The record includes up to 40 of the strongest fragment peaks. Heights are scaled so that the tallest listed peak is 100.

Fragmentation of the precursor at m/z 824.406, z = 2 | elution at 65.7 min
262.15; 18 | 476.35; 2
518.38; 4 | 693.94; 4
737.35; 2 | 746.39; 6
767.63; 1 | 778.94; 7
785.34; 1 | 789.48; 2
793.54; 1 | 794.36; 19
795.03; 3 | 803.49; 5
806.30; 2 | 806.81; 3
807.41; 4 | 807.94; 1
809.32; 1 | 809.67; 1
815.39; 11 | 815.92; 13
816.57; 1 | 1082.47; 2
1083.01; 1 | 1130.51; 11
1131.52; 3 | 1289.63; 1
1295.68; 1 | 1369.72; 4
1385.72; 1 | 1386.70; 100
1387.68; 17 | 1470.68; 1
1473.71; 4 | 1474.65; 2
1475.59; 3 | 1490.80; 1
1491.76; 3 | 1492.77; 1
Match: (tmtpro)-GRPWYC(cam)FDSR, 0.85
Mods: a TMTpro tag on the N-terminus and carbamidomethylation on C6; Monoisotopic mass: 1646.7948 Da; Intensity explained: 66%; Bond coverage: 3 of 9; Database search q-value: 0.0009; Protein match: Formaldehyde dehydrogenase MscR, NAD/mycothiol-dependent / S-nitrosomycothiol reductase MscR (KY5_1139, A0A291Q3T2); Protein positions: 102-111; Neutral mass: 1646.797 Da; Residues whose order the peaks leave open: G1-R2, P3-D8
Assigned peaks: 262.15 y2 +SR | 1130.51 y8 | 518.38 b2 +(tmtpro)-GR | 1386.70 b8 | 693.94 b8^2+ | 1473.71 b9 +S | 1369.72 b8-NH3 | 815.39 precursor-H2O^2+ | 1131.52 y8 isotope | 1387.68 b8 isotope | 1474.65 b9 isotope

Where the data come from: The sample was sourced from Streptomyces formicae. Cleavage enzyme: trypsin. Run on Orbitrap Eclipse, fragmented with CID. Fragment m/z values are accurate only to about 0.5.